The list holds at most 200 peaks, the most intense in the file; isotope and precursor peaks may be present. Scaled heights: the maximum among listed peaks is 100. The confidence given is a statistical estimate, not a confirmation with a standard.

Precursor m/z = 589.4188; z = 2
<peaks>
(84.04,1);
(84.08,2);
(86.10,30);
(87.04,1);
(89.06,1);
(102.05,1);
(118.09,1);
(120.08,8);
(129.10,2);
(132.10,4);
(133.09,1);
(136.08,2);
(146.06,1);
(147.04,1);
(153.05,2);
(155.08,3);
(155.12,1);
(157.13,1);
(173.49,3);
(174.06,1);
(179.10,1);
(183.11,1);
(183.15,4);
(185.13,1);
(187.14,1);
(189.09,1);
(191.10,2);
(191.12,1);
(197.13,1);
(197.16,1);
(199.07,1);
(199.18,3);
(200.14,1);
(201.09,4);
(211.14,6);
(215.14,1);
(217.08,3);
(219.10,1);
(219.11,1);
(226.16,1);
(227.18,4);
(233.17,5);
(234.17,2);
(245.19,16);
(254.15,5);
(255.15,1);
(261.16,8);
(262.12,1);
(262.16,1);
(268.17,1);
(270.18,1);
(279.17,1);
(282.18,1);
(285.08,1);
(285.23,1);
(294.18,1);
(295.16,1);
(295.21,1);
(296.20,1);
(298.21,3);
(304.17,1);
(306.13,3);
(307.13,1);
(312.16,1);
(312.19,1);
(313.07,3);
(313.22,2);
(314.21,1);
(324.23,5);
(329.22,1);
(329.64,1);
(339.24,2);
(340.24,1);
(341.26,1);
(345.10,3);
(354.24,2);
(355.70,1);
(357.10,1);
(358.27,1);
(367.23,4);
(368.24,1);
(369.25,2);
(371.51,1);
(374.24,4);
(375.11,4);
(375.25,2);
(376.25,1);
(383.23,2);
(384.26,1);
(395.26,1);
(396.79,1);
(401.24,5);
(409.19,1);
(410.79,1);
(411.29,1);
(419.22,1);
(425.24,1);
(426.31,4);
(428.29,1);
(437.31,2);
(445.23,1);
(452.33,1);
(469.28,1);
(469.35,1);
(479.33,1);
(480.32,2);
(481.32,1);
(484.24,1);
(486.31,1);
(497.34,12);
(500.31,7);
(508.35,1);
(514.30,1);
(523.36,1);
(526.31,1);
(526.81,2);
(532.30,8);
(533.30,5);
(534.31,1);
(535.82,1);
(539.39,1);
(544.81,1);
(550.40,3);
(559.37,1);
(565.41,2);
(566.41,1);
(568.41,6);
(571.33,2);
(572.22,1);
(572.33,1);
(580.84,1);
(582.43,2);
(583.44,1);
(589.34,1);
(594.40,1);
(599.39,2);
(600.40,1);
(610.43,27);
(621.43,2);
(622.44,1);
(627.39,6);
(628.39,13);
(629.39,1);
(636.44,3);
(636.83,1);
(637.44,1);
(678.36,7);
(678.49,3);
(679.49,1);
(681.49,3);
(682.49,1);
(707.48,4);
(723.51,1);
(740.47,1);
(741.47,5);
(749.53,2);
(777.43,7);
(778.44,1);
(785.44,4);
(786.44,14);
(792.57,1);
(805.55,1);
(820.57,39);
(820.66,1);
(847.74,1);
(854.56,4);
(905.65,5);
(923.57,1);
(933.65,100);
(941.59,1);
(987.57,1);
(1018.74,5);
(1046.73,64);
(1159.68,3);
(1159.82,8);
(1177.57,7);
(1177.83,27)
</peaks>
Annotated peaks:
  933.65 b(9)
  1046.73 b(10)
  820.57 b(8)
  86.10 imm(L/I)
  1177.83 p
  610.43 b(6)
  245.19 y(2)
  497.34 b(5)
  568.41 y(5)
  211.14 internal-LP
  905.65 a(9)
  1018.74 a(10)
  324.23 internal-LPL
  707.48 b(7)
  132.10 y(1)
  426.31 b(4)
  183.15 internal-LP-CO
  227.18 y(2)-H2O
  681.49 y(6)
  298.21 internal-ALL
  84.08 imm(K-NH3)
  354.24 b(7) 2+
  437.31 internal-LPLL
  369.25 internal-ALLA
  480.32 b(5)-NH3
  313.22 b(3)
  582.43 a(6)
  679.49 a(7)
  469.35 a(5)
  792.57 a(8)
  185.13 internal-AL
  200.14 b(2)
  395.26 internal-LALP
  295.21 b(3)-H2O
  411.29 internal-LLAL
  358.27 y(3)
  296.20 b(3)-NH3
  183.11 b(2)-NH3
  410.79 b(8) 2+
  481.32 b(5)-NH3 13C
  157.13 internal-AL-CO
  285.23 a(3)
  479.33 b(5)-H2O
  282.18 internal-ALP
  682.49 y(6) 13C
  583.44 a(6) 13C
Sequence: KALLALPLLLL
How sure: confident, 99%
Not ruled out: none close
Calculated monoisotopic mass: 1176.8210 Da | Precursor error: +1.8 ppm | Intensity explained: 60% | Protein's organism: Homo sapiens | Measured neutral mass: 1176.823 Da

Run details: organism=Homo sapiens. HLA-I complexes from SK-N-MC/HLA-A*02:01 cells were immunoprecipitated (bb7.2 then w6/32) and acid-eluted. Peptides were fractionated on monolithic C18 RP-HPLC into pools, then analysed label-free on an Orbitrap Fusion. Sample details: run type: fraction series; strain: SK-N-MC expressing HLA-A*02:01; material: cells; health: Ewing sarcoma; treatment: untreated; extract: HLA class I peptides (bb7.2 immunoprecipitation); fraction: 10. Sample preparation did not include digestion with a protease. The peptides were measured on Orbitrap Fusion.